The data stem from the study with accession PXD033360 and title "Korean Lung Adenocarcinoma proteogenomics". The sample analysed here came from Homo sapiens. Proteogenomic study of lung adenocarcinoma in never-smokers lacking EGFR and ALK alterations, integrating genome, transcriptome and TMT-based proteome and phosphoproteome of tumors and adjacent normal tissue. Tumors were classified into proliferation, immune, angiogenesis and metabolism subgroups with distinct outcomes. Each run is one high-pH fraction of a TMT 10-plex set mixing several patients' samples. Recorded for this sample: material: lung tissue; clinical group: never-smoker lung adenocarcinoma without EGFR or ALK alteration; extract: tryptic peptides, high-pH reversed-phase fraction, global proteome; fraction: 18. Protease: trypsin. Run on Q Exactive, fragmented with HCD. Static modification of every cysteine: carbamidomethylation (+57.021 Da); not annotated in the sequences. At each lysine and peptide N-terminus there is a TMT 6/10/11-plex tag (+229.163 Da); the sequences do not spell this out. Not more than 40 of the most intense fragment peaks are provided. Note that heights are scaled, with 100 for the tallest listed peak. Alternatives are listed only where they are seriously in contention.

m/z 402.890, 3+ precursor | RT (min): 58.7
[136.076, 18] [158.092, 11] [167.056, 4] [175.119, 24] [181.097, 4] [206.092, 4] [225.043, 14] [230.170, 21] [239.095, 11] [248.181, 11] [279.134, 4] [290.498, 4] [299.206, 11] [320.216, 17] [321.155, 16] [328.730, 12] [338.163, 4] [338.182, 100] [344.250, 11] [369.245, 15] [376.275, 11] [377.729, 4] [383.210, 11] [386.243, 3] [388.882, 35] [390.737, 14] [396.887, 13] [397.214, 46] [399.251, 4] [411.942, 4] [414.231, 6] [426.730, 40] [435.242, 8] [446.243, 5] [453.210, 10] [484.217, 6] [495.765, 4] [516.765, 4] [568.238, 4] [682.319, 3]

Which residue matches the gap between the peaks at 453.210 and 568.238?
A residue mass of 115.027, that of aspartate (D), matches the observed gap of 115.028.

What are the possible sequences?
RPRDDYR
Confidence: 95%

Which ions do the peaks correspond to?
| m/z | ion |
|---|---|
| 338.182 | y2 |
| 397.214 | parent-NH3 3+ |
| 426.730 | b5-NH3 2+ |
| 175.119 | y1 |
| 230.170 | cleaved tag |
| 136.076 | imm Y |
| 320.216 | b3 2+ |
| 321.155 | y2-NH3 |
| 396.887 | parent-H2O 3+ |
| 158.092 | y1-NH3 |
| 453.210 | y3 |
| 435.242 | b5 2+ |
| 484.217 | PRDD internal |
| 377.729 | b4 2+ |
| 568.238 | y4 |

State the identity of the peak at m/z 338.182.
m/z 338.182, ion y2, the last 2 residues (YR), charge 1+.

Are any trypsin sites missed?
missed=1; after R3.